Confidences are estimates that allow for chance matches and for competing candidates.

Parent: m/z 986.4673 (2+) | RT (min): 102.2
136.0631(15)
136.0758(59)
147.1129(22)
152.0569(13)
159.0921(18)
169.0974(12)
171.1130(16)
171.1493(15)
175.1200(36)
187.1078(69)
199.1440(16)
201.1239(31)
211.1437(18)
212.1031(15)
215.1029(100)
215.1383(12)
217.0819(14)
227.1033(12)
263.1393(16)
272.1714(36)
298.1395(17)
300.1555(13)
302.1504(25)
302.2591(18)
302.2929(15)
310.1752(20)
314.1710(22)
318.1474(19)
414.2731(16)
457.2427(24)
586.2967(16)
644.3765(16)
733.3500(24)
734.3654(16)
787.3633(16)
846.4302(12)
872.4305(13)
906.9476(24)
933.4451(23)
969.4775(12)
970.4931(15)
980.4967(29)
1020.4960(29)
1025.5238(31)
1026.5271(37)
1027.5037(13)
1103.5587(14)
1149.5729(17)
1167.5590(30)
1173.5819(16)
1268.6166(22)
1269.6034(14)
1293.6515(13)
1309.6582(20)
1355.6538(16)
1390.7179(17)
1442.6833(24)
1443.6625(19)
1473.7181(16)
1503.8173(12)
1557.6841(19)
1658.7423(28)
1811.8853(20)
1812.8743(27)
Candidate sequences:
* DVVTDSSTFSSLFEFYK - 0.99
Error: +2.6 ppm
Intensity explained: 39%
Bond coverage: 14 of 16
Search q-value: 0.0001
Precursor neutral mass: 1970.920 Da
Identified fragments:
136.0758 imm(Y)
147.1129 y_1
187.1078 a_2
215.1029 b_2
310.1752 y_2
314.1710 b_3
457.2427 y_3
586.2967 y_4
733.3500 y_5
846.4302 y_6
1020.4960 y_8
1149.5729 y_9-18
1167.5590 y_9
1268.6166 y_10
1355.6538 y_11
1442.6833 y_12
1557.6841 y_13
1658.7423 y_14

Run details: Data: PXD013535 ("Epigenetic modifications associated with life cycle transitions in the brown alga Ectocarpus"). Source species: Ectocarpus siliculosus. Recorded for this sample: strain: Ec32; material: histones from isolated nuclei; extract: acid-extracted histones, SDS-PAGE gel band, protease digest. Digestion: trypsin. The peptide ions were fragmented by HCD; the mass spectrometer was Q Exactive HF-X.